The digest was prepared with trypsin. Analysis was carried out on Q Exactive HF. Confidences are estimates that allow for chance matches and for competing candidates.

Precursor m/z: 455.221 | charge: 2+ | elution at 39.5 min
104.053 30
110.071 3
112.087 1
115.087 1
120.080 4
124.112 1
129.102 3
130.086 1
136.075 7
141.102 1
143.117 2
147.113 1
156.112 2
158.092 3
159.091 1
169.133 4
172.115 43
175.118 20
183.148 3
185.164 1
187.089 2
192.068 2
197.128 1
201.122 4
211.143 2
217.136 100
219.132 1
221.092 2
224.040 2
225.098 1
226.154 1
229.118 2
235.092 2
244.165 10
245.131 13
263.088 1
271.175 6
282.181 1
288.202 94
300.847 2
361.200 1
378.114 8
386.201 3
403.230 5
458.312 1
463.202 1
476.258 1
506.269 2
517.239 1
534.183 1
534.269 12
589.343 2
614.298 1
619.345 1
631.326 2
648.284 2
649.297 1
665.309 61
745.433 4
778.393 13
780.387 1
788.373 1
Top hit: MIMMDIR
Probability correct: 99%
Elemental formula: C37H68N10O10S3
Backbone bonds with an ion: 6 of 6
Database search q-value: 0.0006
Observed mass: 908.427 Da
Order not shown by the fragments: none
Matched peaks: 104.053 imm(M); 112.087 imm(R-NH3); 158.092 y1-NH3; 175.118 y1; 201.122 internal DI-CO; 217.136 a2; 229.118 internal DI; 235.092 internal MM-CO; 245.131 b2; 263.088 internal MM; 271.175 y2-NH3; 288.202 y2; 378.114 internal MMD; 386.201 y3-NH3; 403.230 y3; 517.239 y4-NH3; 534.269 y4; 648.284 y5-NH3; 665.309 y5; 778.393 y6